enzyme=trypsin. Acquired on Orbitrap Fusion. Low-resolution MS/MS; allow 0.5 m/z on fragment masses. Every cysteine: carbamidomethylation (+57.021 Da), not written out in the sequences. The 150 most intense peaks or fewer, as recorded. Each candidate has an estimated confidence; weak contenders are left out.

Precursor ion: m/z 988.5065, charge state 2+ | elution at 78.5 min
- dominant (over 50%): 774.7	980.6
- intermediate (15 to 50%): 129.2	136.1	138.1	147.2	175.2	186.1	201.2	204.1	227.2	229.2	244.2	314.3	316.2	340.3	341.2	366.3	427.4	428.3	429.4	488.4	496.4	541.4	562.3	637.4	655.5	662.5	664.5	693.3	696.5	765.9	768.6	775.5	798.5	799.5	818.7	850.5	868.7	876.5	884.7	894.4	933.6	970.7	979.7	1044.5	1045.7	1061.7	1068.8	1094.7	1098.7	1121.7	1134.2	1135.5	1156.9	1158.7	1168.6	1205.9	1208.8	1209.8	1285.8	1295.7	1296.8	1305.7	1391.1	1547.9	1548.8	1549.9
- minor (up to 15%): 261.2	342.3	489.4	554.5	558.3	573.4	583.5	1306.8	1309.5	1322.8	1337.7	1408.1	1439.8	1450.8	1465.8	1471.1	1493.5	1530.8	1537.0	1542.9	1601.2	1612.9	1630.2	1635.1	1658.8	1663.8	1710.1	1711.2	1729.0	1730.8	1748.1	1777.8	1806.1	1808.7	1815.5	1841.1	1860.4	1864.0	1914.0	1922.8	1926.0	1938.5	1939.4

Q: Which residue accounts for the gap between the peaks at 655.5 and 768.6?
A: The gap is 113.1, which matches leucine or isoleucine (L/I), residue mass 113.1.

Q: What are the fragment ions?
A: 774.7 (y14++), 1208.8 (y11), 1209.8 (y11 iso1), 204.1 (y2), 979.7 (precursor-H2O++), 933.6 (y9), 775.5 (y7), 429.4 (b4), 1061.7 (y10), 1296.8 (b12-H2O), 129.2 (y1-H2O), 1548.8 (y14 iso1), 201.2 (a2), 229.2 (b2), 1547.9 (y14), 768.6 (b7), 876.5 (y8), 147.2 (y1), 662.5 (y6), 314.3 (a3), 655.5 (b6), 637.4 (b6-H2O), 342.3 (b3), 1450.8 (y13), 1635.1 (y15), 1530.8 (y14-NH3), 1748.1 (y16)

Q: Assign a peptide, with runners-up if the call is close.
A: IDISPEIFQGTINQESGK (confident, 99%)

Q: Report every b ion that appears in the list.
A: b2, b3, b4, b6 and b7.

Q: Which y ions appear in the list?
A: y1, y2, y6, y7, y8, y9, y10, y11, y13, y14, y15 and y16.